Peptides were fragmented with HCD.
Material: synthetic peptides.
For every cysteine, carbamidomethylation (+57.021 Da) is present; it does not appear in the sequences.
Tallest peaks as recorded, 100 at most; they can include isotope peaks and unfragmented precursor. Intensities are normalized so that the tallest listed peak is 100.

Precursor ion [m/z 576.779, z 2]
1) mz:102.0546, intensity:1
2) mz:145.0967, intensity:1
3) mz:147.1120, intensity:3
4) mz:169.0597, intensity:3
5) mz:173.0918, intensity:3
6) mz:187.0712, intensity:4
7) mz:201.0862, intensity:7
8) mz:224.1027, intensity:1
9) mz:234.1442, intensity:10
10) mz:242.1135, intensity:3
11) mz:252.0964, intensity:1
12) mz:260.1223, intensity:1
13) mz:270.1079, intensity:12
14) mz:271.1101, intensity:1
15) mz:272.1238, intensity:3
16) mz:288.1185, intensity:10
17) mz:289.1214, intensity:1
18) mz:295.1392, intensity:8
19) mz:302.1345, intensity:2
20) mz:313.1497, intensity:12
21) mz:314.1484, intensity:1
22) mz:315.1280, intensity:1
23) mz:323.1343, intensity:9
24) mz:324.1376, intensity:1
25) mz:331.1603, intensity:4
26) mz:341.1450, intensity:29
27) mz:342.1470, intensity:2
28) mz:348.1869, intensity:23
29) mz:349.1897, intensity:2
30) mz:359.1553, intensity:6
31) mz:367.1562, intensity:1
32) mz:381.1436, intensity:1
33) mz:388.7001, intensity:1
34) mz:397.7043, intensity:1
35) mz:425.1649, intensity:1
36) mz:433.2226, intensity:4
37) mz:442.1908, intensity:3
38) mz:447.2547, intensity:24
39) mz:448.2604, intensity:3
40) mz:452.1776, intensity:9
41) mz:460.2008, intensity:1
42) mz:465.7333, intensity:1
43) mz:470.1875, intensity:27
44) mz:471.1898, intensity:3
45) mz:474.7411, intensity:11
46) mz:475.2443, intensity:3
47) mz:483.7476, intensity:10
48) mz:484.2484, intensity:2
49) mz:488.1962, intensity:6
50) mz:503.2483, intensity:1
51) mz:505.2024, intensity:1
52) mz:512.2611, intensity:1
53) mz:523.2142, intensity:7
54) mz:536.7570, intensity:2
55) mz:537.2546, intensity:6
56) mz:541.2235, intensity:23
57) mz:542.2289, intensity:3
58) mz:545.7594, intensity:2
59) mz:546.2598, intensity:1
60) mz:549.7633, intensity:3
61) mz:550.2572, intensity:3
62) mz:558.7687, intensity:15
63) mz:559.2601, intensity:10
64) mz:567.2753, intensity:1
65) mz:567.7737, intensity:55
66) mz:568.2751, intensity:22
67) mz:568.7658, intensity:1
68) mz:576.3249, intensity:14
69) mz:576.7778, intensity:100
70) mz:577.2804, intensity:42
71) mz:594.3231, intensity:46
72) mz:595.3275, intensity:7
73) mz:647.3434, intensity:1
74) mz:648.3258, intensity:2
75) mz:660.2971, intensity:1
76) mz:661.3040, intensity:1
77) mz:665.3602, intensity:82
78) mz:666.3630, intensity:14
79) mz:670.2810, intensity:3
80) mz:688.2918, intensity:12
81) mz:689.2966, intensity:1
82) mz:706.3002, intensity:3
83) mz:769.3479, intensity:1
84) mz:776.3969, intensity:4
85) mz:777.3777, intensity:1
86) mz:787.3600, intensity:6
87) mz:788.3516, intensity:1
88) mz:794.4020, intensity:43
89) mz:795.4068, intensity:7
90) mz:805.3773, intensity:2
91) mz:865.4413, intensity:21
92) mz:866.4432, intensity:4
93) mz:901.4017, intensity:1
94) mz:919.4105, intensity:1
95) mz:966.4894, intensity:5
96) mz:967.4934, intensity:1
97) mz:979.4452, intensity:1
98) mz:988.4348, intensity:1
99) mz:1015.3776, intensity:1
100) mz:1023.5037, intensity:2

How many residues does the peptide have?
The peptide has 11 residues.

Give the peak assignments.
147.1120 is y1, 234.1442 is y2, 348.1869 is y3, 447.2547 is y4, 594.3231 is y5, 665.3602 is y6, 794.4020 is y7, 397.7043 is y7^2, 865.4413 is y8, 433.2226 is y8^2, 966.4894 is y9, 483.7476 is y9^2, 1023.5037 is y10, 512.2611 is y10^2, 187.0712 is b2, 288.1185 is b3, 359.1553 is b4, 488.1962 is b5, 706.3002 is b7, 805.3773 is b8, 919.4105 is b9, 331.1603 is y3-17, 647.3434 is y6-18, 776.3969 is y7-18, 777.3777 is y7-17, 388.7001 is y7-18^2, 474.7411 is y9-18^2, 503.2483 is y10-18^2, 169.0597 is b2-18, 270.1079 is b3-18, 341.1450 is b4-18, 470.1875 is b5-18, 541.2235 is b6-18, 688.2918 is b7-18, 787.3600 is b8-18, 901.4017 is b9-18, 988.4348 is b10-18, 102.0546 is a1, 260.1223 is a3, 460.2008 is a5, 567.7737 is precursor-18^2, 576.7778 is precursor^2, 145.0967 is int. TA-28, 173.0918 is int. TA, 201.0862 is int. AE, 272.1238 is int. AEA, 302.1345 is int. TAE, 271.1101 is b3-18+i, 289.1214 is b3+i, 342.1470 is b4-18+i, 349.1897 is y3+i, 448.2604 is y4+i, 471.1898 is b5-18+i, 475.2443 is y9-18^2+i, 484.2484 is y9^2+i, 542.2289 is b6-18+i, 568.2751 is precursor-18^2+i, 577.2804 is precursor^2+i, 595.3275 is y5+i, 666.3630 is y6+i, 689.2966 is b7-18+i, 795.4068 is y7+i, 866.4432 is y8+i, 967.4934 is y9+i

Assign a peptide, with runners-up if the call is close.
* EGTAEAFVNSK (very high, 99%)